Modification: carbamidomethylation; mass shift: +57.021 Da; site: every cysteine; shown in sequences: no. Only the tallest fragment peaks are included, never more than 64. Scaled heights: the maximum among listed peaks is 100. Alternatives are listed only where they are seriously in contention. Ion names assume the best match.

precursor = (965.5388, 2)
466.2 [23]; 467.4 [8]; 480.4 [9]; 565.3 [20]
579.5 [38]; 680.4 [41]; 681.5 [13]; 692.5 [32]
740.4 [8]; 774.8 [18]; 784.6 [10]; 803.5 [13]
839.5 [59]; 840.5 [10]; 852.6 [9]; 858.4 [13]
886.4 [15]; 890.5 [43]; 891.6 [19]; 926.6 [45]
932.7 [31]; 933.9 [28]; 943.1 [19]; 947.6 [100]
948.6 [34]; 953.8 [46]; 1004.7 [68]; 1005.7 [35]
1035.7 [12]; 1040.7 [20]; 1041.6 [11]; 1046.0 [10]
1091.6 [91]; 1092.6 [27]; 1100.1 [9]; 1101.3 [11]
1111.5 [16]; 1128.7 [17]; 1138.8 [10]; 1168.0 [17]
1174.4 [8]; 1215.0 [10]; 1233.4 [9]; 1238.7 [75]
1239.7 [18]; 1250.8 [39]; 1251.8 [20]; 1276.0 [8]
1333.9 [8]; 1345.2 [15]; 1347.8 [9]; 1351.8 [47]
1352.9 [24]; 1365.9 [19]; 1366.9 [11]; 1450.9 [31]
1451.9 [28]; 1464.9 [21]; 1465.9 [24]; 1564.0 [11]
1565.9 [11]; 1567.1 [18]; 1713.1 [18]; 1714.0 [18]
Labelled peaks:
- y9, 947.6
- y11, 1091.6
- y12, 1238.7
- y10, 1004.7
- b8 or y16^2, 839.5
- y13, 1351.8
- b9, 926.6
- y8, 890.5
- y6, 680.4
- b13, 1250.8
- b6, 579.5
- y10 iso1, 1005.7
- y9 iso1, 948.6
- b7, 692.5
- y14, 1450.9
- y14 iso1, 1451.9
- y11 iso1, 1092.6
- y13 iso1, 1352.9
- y4, 466.2
- b15, 1464.9
- b11, 1040.7
- b13 iso1, 1251.8
- y5, 565.3
- y8 iso1, 891.6
- b14, 1365.9
- b17 iso1, 1714.0
- b17, 1713.1
- y12 iso1, 1239.7
- y6 iso1, 681.5
- b11 iso1, 1041.6
- b14 iso1, 1366.9
- y15, 1564.0
- b16, 1565.9
- b14-H2O, 1347.8
- b5, 480.4
- y4 iso1, 467.4
Possible peptides:
1) GPVILVLM[Oxidation]SGGPIDVTFAK - firm
Formula: C89H148N20O25S
Precursor mass error: -0.8 ppm
Backbone bonds with an ion: 13 of 18
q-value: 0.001
Measured neutral mass: 1929.063 Da
Order taken from the database: G1-I4, P12-I13, A18-K19

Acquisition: Source organism: Arabidopsis thaliana. enzyme=trypsin. Acquisition instrument: LTQ Orbitrap Velos. Fragment m/z values are accurate only to about 0.5.